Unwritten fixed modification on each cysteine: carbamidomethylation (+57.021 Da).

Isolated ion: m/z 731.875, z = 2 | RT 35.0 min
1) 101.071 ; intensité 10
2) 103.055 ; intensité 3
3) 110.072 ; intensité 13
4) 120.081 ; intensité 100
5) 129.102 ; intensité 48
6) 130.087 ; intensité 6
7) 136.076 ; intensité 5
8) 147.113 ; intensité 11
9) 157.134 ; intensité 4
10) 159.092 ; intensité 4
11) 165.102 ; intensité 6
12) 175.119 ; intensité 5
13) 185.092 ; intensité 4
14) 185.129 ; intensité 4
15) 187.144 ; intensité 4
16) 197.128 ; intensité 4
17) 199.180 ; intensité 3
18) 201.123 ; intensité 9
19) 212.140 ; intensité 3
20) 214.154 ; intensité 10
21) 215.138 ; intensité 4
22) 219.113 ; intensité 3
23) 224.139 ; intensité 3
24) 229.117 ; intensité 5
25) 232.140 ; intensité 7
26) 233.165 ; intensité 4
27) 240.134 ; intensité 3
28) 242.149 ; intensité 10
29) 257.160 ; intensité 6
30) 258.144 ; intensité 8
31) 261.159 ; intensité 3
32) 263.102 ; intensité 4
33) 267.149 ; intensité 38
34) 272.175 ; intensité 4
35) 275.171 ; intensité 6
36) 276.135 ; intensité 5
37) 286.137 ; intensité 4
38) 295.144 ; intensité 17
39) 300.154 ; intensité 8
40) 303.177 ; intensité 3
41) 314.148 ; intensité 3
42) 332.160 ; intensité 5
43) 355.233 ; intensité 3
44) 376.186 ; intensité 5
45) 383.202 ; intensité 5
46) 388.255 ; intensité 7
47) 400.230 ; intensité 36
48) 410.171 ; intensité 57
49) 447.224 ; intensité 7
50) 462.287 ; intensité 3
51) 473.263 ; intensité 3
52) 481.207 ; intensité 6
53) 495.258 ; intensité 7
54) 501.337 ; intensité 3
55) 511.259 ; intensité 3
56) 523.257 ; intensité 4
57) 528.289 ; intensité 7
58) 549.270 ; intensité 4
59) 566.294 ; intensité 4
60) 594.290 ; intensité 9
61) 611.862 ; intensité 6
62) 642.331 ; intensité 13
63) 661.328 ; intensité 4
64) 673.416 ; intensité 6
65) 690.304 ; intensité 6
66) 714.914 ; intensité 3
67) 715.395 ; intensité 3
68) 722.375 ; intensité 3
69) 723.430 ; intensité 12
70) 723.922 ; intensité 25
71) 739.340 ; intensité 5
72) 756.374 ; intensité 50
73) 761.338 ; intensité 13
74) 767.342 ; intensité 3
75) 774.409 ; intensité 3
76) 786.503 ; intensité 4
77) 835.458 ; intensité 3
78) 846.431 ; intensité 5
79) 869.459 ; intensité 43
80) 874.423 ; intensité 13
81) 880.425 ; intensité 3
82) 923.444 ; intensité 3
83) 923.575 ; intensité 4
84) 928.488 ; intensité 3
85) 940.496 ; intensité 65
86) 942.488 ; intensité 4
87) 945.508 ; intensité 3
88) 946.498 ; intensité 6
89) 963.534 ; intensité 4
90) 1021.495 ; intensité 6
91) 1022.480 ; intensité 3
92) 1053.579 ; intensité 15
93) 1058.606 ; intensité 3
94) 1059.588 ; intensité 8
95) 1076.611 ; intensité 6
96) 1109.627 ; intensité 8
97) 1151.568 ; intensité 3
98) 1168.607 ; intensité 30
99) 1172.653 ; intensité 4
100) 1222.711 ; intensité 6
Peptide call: FFDIAINNQPAGR
ID confidence: high
Modifications: none
Elemental formula: C66H99N19O19
Explained intensity: 58%
Neutral mass: 1461.735 Da
Peak identities: {"175.119": "y1", "232.140": "y2", "303.177": "y3", "400.230": "y4", "528.289": "y5", "642.331": "y6", "756.374": "y7", "869.459": "y8", "940.496": "y9", "1053.579": "y10", "1168.607": "y11", "295.144": "b2", "410.171": "b3", "523.257": "b4", "594.290": "b5", "383.202": "y4-NH3", "511.259": "y5-NH3", "267.149": "a2", "495.258": "a4", "566.294": "a5", "157.134": "int IA-CO", "185.129": "int IA", "201.123": "int DI-CO", "229.117": "int DI", "263.102": "int FD", "300.154": "int DIA", "376.186": "int FDI", "447.224": "int FDIA", "101.071": "imm(Q)", "120.081": "imm(F)"}
Apparently also in the isolation window: QLLGEHLTAILQK (2+), giving y1 147.113, b2 242.149, y2 275.171, b3 355.233, y3 388.255, y4 501.337, y7 786.503, b10 1076.611, y10 1109.627, y11 1222.711

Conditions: The biological material was derived from Homo sapiens. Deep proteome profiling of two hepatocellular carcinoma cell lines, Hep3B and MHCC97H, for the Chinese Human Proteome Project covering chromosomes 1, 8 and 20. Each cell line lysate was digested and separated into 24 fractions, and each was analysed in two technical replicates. Precursors were fragmented using HCD.